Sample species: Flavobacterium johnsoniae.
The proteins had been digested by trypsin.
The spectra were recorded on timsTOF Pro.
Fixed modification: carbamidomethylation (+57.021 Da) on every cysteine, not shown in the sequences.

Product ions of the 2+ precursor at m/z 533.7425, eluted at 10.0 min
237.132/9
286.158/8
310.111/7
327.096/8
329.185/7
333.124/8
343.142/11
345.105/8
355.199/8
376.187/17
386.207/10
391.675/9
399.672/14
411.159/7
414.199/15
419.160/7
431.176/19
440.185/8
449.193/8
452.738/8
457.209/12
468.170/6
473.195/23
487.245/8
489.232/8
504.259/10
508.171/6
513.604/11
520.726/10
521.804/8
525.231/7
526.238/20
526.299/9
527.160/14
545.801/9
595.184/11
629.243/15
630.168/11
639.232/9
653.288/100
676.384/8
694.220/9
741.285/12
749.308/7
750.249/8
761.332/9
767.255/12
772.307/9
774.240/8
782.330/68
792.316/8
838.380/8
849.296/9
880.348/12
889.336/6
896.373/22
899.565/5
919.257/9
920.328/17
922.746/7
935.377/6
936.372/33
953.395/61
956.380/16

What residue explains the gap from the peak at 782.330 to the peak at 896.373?
Subtraction gives 114.043, which matches the residue mass of asparagine (N) (114.043).

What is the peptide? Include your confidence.
LGNEYNDNK 99%

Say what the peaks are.
653.288 y5 | 782.330 y6 | 896.373 y7 | 953.395 y8 | 414.199 b4 | 473.195 y4-NH3 | 935.377 y8-H2O | 936.372 y8-NH3 | 525.231 precursor-NH3²⁺

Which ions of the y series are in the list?
y5, y6, y7 and y8.

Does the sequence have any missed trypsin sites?
There are none.